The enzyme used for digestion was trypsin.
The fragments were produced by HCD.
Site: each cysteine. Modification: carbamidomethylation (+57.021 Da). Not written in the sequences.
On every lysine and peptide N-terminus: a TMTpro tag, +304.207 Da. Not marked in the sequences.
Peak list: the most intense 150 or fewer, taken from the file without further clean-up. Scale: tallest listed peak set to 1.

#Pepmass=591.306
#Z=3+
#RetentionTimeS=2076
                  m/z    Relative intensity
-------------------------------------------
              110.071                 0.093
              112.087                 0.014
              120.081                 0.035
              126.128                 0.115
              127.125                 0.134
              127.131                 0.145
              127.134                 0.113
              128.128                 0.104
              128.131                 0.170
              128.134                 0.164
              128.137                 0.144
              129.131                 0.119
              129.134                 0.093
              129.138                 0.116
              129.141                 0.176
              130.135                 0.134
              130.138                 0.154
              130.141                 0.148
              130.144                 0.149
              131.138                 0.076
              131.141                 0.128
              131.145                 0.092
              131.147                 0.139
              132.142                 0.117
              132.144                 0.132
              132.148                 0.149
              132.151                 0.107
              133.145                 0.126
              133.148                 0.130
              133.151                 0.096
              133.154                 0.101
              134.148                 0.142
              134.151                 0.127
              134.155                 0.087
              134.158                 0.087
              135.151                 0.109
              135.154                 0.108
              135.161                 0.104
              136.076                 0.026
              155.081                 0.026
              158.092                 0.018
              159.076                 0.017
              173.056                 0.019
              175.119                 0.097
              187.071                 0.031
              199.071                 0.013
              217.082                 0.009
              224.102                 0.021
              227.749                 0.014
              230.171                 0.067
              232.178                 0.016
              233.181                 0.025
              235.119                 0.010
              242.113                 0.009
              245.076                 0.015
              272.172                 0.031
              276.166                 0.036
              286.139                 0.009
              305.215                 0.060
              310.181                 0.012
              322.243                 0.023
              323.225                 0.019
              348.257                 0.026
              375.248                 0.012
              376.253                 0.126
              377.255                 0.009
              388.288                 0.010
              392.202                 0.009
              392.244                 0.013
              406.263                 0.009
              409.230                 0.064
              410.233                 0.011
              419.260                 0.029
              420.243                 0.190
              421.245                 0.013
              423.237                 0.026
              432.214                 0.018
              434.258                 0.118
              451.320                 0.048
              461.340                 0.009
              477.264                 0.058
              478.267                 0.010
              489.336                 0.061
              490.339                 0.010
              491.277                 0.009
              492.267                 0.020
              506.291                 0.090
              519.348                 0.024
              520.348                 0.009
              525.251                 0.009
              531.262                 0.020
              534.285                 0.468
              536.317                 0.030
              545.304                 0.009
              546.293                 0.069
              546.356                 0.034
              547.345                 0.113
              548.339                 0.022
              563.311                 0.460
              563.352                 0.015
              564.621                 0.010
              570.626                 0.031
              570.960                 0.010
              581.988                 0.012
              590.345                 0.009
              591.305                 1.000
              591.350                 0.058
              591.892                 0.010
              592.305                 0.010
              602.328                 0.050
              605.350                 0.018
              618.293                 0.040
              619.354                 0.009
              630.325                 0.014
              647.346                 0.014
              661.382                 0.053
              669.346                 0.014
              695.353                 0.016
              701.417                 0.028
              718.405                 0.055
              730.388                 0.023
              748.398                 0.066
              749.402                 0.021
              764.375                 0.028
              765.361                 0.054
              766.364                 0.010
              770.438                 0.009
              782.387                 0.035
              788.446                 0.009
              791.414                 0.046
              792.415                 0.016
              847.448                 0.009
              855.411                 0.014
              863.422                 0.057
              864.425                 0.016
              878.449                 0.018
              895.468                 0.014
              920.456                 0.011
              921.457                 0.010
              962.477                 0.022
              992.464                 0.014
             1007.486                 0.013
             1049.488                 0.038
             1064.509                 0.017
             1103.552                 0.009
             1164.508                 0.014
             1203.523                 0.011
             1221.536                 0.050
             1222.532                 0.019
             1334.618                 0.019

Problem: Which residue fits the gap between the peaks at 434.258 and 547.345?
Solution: The difference is 113.087, which corresponds to leucine or isoleucine (L/I), residue mass 113.084.

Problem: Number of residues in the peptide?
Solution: 13 residues in total.

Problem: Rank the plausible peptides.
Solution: EIPGSEGELM[Oxidation]PHR (99%)

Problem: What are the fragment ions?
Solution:
110.071 Imm-H
112.087 Imm-R-NH3
126.128 tag reporter
127.125 tag reporter
127.131 tag reporter
127.134 tag reporter
128.128 tag reporter
128.131 tag reporter
128.134 tag reporter
128.137 tag reporter
129.131 tag reporter
129.134 tag reporter
129.138 tag reporter
129.141 tag reporter
130.135 tag reporter
130.138 tag reporter
130.141 tag reporter
130.144 tag reporter
131.138 tag reporter
131.141 tag reporter
131.145 tag reporter
131.147 tag reporter
132.142 tag reporter
132.144 tag reporter
132.148 tag reporter
132.151 tag reporter
133.145 tag reporter
133.148 tag reporter
133.151 tag reporter
133.154 tag reporter
134.148 tag reporter
134.151 tag reporter
134.155 tag reporter
134.158 tag reporter
135.151 tag reporter
135.154 tag reporter
135.161 tag reporter
158.092 y1-NH3
175.119 y1
305.215 cleaved tag
392.202 y3-NH3
406.263 a1
409.230 y3
410.233 y3 iso1
434.258 b1
492.267 y4-CH4SO
519.348 a2
520.348 a2 iso1
547.345 b2
591.305 precursor^3
605.350 y5-CH4SO
669.346 y5
701.417 b4
770.438 b5-H2O
788.446 b5
791.414 y7-CH4SO
792.415 y7-CH4SO iso1
855.411 y7
920.456 y8-CH4SO
921.457 y8-CH4SO iso1
1007.486 y9-CH4SO
1064.509 y10-CH4SO
1103.552 b8

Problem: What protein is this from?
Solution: Histone-lysine N-methyltransferase, H3 lysine-36 specific (NSD1, Q96L73), residues 1494 to 1506.

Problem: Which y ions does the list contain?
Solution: y1, y3, y5 and y7.

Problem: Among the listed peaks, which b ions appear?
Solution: b1, b2, b4, b5 and b8.

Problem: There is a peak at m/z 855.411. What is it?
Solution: Ion: y7. m/z: 855.411. Corresponds to the last 7 residues (GELMPHR), charge 1+.